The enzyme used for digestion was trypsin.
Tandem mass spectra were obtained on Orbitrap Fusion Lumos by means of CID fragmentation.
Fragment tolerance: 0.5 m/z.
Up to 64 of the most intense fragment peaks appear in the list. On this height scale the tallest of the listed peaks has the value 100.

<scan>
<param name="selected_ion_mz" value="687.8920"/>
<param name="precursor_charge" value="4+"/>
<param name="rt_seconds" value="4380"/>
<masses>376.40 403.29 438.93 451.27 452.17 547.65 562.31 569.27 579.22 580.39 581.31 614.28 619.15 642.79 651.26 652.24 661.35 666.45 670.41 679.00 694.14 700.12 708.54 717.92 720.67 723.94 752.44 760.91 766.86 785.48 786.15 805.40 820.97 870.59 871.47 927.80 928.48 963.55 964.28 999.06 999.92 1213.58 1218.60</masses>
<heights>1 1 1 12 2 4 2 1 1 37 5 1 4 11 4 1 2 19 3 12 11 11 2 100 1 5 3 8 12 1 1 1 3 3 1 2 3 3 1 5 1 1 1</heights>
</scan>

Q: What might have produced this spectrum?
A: [TMTpro]-TLK[TMTpro]GETTTEAVDAATAEK[TMTpro]
Reliability: 0.99

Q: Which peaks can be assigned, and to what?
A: {"580.39": "y2", "451.27": "y1", "581.31": "y2 13C", "999.06": "b14(2+)", "651.26": "y3", "820.97": "b10(2+)", "870.59": "b11(2+)", "963.55": "b13(2+)", "752.44": "y4", "928.48": "b12(2+)", "670.41": "b7(2+)", "452.17": "y1 13C", "652.24": "y3 13C"}

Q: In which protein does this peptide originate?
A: Immunoglobulin G-binding protein G (spg, P06654, Streptococcus sp.), residues 237 to 254.